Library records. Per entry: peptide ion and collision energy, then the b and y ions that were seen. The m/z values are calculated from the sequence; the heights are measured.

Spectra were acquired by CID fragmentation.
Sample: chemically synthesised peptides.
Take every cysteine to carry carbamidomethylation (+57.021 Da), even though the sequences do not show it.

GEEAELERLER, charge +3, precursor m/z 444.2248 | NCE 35
152.584 1 y2²⁺
175.119 1 y1
187.071 13 b2
209.126 1 y3²⁺
287.177 1 y4²⁺
304.162 1 y2
316.114 2 b3
351.698 3 y5²⁺
387.151 1 b4
408.240 4 y6²⁺
417.246 1 y3
457.714 1 b8²⁺
472.762 7 y7²⁺
508.280 24 y8²⁺
516.194 1 b5
572.801 100 y9²⁺
573.347 100 y4
578.778 1 b10²⁺
629.278 1 b6
702.389 1 y5
758.320 1 b7
914.421 1 b8
1027.505 1 b9

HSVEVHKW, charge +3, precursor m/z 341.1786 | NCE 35
113.053 1 b2²⁺
167.100 1 y2²⁺
205.097 4 y1
225.098 8 b2
227.108 2 b4²⁺
235.629 24 y3²⁺
276.642 10 b5²⁺
285.163 100 y4²⁺
324.167 12 b3
333.192 9 y2
345.172 2 b6²⁺
349.685 1 y5²⁺
399.219 3 y6²⁺
409.219 30 b7²⁺
442.735 14 y7²⁺
453.209 56 b4
470.251 31 y3
552.278 6 b5
569.319 5 y4
689.337 2 b6
698.362 3 y5

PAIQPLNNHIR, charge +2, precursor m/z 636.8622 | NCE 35
175.119 1 y1
282.181 9 b3
288.203 2 y2
327.178 1 y5²⁺
410.240 19 b4
425.262 3 y3
432.246 5 y7²⁺
493.264 1 b9²⁺
496.275 3 y8²⁺
507.293 3 b5
539.305 3 y4
552.817 14 y9²⁺
588.336 5 y10²⁺
620.377 5 b6
653.348 3 y5
734.420 1 b7
766.432 2 y6
848.462 2 b8
863.485 100 y7
985.521 3 b9
991.543 17 y8
1098.605 4 b10
1104.627 3 y9
1175.664 1 y10

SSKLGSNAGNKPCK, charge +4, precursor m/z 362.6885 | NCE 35
147.113 11 y1
152.087 1 b3²⁺
154.075 1 y2²⁺
175.071 19 b2
178.102 1 y4³⁺
208.629 2 b4²⁺
216.116 6 y5³⁺
235.123 3 y6³⁺
237.140 2 b5²⁺
258.802 10 y7³⁺
266.649 10 y4²⁺
280.656 2 b6²⁺
296.817 10 y8³⁺
303.166 6 b3
307.143 5 y2
323.671 6 y5²⁺
337.677 18 b7²⁺
344.835 48 y10³⁺
348.853 17 b11³⁺
352.181 58 y6²⁺
373.196 3 b8²⁺
381.204 2 b12³⁺
382.529 2 y11³⁺
387.700 38 y7²⁺
401.706 29 b9²⁺
404.196 10 y3
416.250 12 b4
425.228 70 y12³⁺
434.547 13 b13³⁺
444.721 27 y8²⁺
454.238 100 y13³⁺
473.272 5 b5
532.291 2 y4
560.304 5 b6
571.302 2 b12²⁺
573.290 17 y11²⁺
637.338 1 y12²⁺
646.334 1 y5
651.317 1 b13²⁺
674.347 2 b7
680.854 1 y13²⁺
703.356 1 y6
774.393 1 y7
802.405 1 b9
975.468 1 y9

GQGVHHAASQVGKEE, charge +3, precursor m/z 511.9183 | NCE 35
148.060 1 y1
186.087 7 b2
240.122 1 b5²⁺
243.109 2 b3
277.103 1 y2
281.148 1 y5²⁺
342.177 1 b4
344.170 5 b7²⁺
345.177 2 y6²⁺
379.688 22 b8²⁺
388.693 5 y7²⁺
405.198 3 y3
423.204 19 b9²⁺
424.211 2 y8²⁺
459.730 2 y9²⁺
462.219 25 y4
479.236 18 b5
487.234 39 b10²⁺
528.259 10 y10²⁺
536.768 29 b11²⁺
561.288 27 y5
565.279 4 b12²⁺
596.789 20 y11²⁺
616.295 3 b6
629.326 9 b13²⁺
646.323 5 y12²⁺
674.834 100 y13²⁺
687.332 2 b7
689.346 7 y6
693.847 10 b14²⁺
758.369 6 b8
776.378 12 y7
845.401 2 b9
847.416 5 y8
918.453 1 y9
973.460 1 b10
1055.512 1 y10
1072.528 1 b11